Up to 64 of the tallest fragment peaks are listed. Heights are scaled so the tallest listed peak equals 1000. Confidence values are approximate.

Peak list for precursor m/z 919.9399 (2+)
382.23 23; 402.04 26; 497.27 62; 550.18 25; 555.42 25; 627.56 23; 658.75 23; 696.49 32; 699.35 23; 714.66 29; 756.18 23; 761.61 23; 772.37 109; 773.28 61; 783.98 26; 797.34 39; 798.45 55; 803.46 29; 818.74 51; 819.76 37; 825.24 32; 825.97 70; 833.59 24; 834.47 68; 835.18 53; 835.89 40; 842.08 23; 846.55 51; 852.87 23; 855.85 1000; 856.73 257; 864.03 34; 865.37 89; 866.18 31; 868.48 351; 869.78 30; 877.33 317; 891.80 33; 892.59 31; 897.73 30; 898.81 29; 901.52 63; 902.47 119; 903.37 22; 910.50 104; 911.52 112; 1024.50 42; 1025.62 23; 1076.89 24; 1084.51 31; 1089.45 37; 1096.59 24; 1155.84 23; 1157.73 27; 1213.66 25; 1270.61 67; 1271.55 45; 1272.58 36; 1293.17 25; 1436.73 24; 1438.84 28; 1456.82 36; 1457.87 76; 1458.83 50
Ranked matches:
  GAPGVSVDMN(deam)ITYMSPAK (0.55)
  GAPGVSVDMNITYMSPAK isolated at M+1 (0.10)
Deamidation and a 13C precursor both add about 1 Da.
Interpreted peaks (top candidate):
y6+ 696.49
y7+ 797.34
y8+ 910.50
y16++ 855.85
b5+ 382.23
b7-H2O+ 550.18
b11-H2O+ 1024.50

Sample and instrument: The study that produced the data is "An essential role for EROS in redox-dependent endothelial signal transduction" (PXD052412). Sample organism: Homo sapiens. Sample conditions: strain: HUVEC; material: cells. Protein digestion was performed with trypsin. Fragmentation by CID; spectra measured on LTQ Orbitrap Elite. Low-resolution MS/MS; allow 0.5 m/z on fragment masses.